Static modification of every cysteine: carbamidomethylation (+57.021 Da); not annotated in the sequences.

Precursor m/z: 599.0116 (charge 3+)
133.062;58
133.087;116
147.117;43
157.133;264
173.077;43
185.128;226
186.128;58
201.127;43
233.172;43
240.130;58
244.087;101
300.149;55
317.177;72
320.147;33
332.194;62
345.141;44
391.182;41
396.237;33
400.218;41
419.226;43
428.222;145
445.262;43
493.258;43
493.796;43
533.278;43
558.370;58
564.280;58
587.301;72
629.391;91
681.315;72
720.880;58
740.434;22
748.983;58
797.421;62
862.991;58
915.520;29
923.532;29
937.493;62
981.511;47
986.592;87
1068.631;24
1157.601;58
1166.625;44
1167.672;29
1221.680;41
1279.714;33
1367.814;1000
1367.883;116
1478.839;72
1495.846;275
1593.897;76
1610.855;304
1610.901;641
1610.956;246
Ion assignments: 332.194: y4, 558.370: y6 +II, 629.391: y7 +A, 986.592: y10 +PFL, 493.796: y10²⁺, 1367.814: y13 +PQR, 1495.846: y14 +Q, 1610.901: y15 +D, 185.128: b2 +AL, 300.149: b3 +D, 428.222: b4 +Q, 1166.625: b10, 201.127: y2-NH3, 1478.839: y14-NH3, 1593.897: y15-NH3, 157.133: a2, 400.218: a4
Top hit: ALDQPQRPFLAIIGGAK 90%
Molecular formula: C82H135N23O22
Monoisotopic mass: 1794.0152 Da
Bond coverage: 7 of 16
Order not shown by the fragments: A1-L2, P5-R7, P8-L10, G14-K17

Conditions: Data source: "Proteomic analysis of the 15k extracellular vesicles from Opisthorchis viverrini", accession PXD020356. Sample origin: Opisthorchis viverrini. Recorded for this sample: material: extracellular vesicles pelleting at 15,000 g (microvesicles); extract: EV cargo (luminal) proteins. The enzyme used for digestion was trypsin. The instrument used was TripleTOF 6600.